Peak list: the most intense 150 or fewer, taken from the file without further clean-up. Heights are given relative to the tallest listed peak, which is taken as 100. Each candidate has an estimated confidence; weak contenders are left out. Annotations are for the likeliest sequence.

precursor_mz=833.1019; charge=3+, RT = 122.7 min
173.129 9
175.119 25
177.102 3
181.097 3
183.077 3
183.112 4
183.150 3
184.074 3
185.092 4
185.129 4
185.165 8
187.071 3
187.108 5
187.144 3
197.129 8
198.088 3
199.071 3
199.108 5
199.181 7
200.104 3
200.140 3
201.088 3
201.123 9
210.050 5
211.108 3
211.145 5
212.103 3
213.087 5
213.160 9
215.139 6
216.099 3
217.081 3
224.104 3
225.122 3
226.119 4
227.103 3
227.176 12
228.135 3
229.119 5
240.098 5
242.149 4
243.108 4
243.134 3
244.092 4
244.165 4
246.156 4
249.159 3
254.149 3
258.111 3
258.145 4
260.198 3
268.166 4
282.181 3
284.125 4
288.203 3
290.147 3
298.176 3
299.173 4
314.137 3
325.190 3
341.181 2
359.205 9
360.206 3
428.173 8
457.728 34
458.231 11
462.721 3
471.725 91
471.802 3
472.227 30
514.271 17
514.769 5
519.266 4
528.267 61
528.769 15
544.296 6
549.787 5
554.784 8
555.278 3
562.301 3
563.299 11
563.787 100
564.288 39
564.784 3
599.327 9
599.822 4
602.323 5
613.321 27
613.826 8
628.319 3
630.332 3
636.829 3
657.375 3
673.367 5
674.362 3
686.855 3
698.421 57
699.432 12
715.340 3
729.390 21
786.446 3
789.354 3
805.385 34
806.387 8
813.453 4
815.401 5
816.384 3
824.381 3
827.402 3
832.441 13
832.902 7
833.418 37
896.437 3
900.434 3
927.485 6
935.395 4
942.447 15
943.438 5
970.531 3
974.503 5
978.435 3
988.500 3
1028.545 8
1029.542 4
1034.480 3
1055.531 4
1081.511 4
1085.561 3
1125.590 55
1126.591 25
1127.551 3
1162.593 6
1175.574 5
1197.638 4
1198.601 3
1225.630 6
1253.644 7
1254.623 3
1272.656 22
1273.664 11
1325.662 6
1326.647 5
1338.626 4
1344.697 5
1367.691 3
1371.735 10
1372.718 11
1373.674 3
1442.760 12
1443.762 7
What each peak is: 175.119 [y1 +R] | 290.147 [y2 +D] | 698.421 [y6] | 813.453 [y7 +D] | 927.485 [y8 +N] | 1028.545 [y9 +T] | 1125.590 [y10 +P] | 563.299 [y10^2+] | 1272.656 [y11 +F] | 636.829 [y11^2+] | 1371.735 [y12 +V] | 1442.760 [y13 +A] | 562.301 [b4] | 805.385 [b7 +AGD] | 942.447 [b8 +H] | 471.725 [b8^2+] | 1055.531 [b9 +L] | 528.267 [b9^2+] | 563.787 [b10^2+ +A] | 1225.630 [b11 +V] | 613.321 [b11^2+] | 686.855 [b12^2+ +F] | 900.434 [b16^2+] | 628.319 [y11-NH3^2+] | 462.721 [b8-H2O^2+] | 519.266 [b9-H2O^2+] | 554.784 [b10-H2O^2+] | 555.278 [b10-NH3^2+] | 1197.638 [a11] | 181.097 [int(PT-H2O)] | 183.077 [int(EA-H2O)] | 185.092 [int(DP-CO)] | 185.129 [int(LA)] | 185.165 [int(VL-CO)] | 197.129 [int(PV)] | 198.088 [int(TN-H2O)] | 199.108 [int(PT)] | 201.088 [int(EA)] | 213.087 [int(DP)] | 213.160 [int(VL)] | 216.099 [int(TN)] | 240.098 [int(EAG-H2O)] | 244.092 [int(AGD)] | 258.111 [int(EAG)] | 472.227 [b8^2+ isotope] | 528.769 [b9^2+ isotope] | 564.288 [b10^2+ isotope] | 564.784 [b10^2+ 2nd isotope] | 613.826 [b11^2+ isotope] | 806.387 [b7 isotope] | 1029.542 [y9 isotope] | 1126.591 [y10 isotope] | 1273.664 [y11 isotope] | 1443.762 [y13 isotope]
Call: IRYEAGDHLAVFPTNDPVLVDR - 99%
PTMs: none
Molecular formula: C112H173N31O34
Bond coverage: 13 of 21
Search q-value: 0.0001
Organism: Caenorhabditis elegans
Precursor neutral mass: 2496.284 Da
Order taken from the database: I1-E4, A5-D7, P17-V20

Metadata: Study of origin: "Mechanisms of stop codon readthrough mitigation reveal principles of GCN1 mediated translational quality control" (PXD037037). Organisms in this study: Caenorhabditis elegans and Homo sapiens. The study examines how metazoan cells clear proteins made by stop codon readthrough into the 3′UTR, involving the BAG6 chaperone complex and the ribosome collision sensor GCN1. Proteomics covers affinity pull-downs (GFP-Trap interactome and mRNA pull-down of a YFP reporter) from C. elegans and samples from human HEK293 cells. The digesting enzyme was trypsin. The instrument in this experiment was Q Exactive HF; ions were fragmented by HCD.